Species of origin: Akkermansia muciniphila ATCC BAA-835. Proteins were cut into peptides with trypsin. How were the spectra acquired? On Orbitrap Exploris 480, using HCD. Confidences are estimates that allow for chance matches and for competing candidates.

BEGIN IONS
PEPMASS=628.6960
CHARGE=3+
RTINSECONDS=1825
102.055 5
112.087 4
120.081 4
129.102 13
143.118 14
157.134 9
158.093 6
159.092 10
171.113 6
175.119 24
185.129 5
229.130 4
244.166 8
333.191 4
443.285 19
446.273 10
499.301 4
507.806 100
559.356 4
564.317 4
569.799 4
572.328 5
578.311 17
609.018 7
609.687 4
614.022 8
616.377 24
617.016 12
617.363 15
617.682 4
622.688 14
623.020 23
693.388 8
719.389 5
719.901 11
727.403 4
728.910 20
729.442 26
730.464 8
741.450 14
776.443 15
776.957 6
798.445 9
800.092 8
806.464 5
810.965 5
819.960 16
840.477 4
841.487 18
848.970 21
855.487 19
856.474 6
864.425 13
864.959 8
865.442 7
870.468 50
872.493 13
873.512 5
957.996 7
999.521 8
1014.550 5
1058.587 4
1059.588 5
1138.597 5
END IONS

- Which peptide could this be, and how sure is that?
  GLTRAELEERLGLLSAR - 99%

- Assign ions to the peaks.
  y1+ = 175.119; y3+ = 333.191; y4+ = 446.273; y5+ = 559.356; y6+ = 616.377; y8++ = 443.285; y9++ = 507.806; y10++ = 572.328; y12++ = 693.388; y13++ = 728.910; y16+++ = 609.687; b2+ = 171.113; b5+ = 499.301; b8+ = 870.468; b9+ = 999.521; b10++ = 578.311; b13++ = 719.901; b14++ = 776.443; b15++ = 819.960; b16++ = 855.487; y1-NH3+ = 158.093; y2-NH3+ = 229.130; y14-NH3++ = 798.445; y15-NH3++ = 848.970; b10-NH3+ = 1138.597; b10-NH3++ = 569.799; b15-H2O++ = 810.965; a2+ = 143.118; a3+ = 244.166; precursor-H2O+++ = 622.688; precursor-NH3+++ = 623.020; Imm-E = 102.055; Imm-R-NH3 = 112.087